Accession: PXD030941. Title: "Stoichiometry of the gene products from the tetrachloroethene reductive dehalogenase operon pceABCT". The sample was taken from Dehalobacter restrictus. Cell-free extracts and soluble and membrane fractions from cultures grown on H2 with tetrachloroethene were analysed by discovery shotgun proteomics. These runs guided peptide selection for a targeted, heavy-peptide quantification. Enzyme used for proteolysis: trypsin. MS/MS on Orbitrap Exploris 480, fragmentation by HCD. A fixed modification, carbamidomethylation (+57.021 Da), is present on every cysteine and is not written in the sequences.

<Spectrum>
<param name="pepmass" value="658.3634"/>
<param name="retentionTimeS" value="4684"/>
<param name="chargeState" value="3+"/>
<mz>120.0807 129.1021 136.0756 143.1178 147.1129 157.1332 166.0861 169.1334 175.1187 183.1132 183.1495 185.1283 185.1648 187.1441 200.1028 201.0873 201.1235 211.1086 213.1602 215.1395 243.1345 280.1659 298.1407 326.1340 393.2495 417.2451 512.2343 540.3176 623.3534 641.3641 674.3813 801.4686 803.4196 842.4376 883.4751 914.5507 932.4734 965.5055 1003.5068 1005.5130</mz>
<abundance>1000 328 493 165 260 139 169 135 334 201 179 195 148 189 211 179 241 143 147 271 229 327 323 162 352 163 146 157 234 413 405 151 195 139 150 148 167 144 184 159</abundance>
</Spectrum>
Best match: AGAALFLAALAAEEGTVLER
Assignment confidence: 0.90
Molecular formula: C88H145N23O28
Theoretical neutral mass: 1972.0629 Da
Mass error: +2.7 ppm
Bonds covered: 7 of 19
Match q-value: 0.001
Precursor neutral mass: 1972.068 Da
Order not shown by the fragments: A1-A3, A4-A11, G15-V17, L18-E19
Ion assignments: 175.1187 (y_1) | 417.2451 (y_3) | 674.3813 (y_6) | 803.4196 (y_7) | 932.4734 (y_8) | 1003.5068 (y_9) | 200.1028 (b_3) | 120.0807 (imm F)